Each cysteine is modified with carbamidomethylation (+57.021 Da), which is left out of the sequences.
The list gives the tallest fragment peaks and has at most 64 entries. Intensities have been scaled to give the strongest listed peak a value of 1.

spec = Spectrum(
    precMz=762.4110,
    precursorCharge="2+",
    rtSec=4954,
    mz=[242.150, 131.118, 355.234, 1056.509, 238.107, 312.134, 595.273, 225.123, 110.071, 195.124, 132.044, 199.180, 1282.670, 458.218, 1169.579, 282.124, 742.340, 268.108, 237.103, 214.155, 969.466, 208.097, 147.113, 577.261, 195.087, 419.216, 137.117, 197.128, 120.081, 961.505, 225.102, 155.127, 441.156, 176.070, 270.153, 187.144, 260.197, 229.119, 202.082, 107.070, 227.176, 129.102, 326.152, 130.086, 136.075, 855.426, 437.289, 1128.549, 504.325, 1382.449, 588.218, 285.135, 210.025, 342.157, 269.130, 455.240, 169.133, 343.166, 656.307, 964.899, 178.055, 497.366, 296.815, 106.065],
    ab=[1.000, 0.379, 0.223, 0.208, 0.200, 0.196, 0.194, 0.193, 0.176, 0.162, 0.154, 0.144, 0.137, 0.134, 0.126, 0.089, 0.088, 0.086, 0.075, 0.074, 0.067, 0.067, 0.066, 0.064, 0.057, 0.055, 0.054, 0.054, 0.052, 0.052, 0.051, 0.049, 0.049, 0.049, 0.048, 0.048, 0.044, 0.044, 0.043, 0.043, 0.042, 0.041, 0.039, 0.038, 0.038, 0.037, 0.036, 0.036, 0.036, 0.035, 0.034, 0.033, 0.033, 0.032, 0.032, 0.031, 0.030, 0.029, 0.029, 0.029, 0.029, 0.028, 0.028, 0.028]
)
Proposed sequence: LQLLSNLFHGMDK[+8.0142] 0.99
Modifications: a heavy SILAC label on K13; Molecular formula: C62[13C]6H110N16[15N]2O19S; Theoretical neutral mass: 1522.8057 Da; Bond coverage: 10 of 12; Source protein: Eukaryotic translation initiation factor 3 subunit M (EIF3M, Q7L2H7); Measured neutral mass: 1522.807 Da; Residues the ladder does not order: L1-Q2, G10-M11
Interpreted peaks:
- 110.071: imm H
- 120.081: imm F
- 137.117: y1-H2O
- 155.127: y1
- 195.087: internal HG
- 199.180: internal LL-CO
- 202.082: internal SN
- 214.155: a2
- 225.123: b2-NH3
- 227.176: internal LL
- 242.150: b2
- 270.153: y2
- 285.135: internal FH
- 342.157: internal FHG
- 355.234: b3
- 419.216: y7-H2O^2
- 441.156: internal HGMD
- 455.240: internal LFHG
- 458.218: y4
- 577.261: y5-H2O
- 595.273: y5
- 742.340: y6
- 855.426: y7
- 969.466: y8
- 1056.509: y9
- 1169.579: y10
- 1282.670: y11

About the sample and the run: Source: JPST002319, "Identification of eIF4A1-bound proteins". This one is from Homo sapiens. Sample conditions: strain: HEK293; material: cells; extract: streptavidin pulldown; silac mix: light naive cells vs heavy SBP-tagged eIF4A1-expressing cells. Protease: trypsin. Acquired on Q Exactive.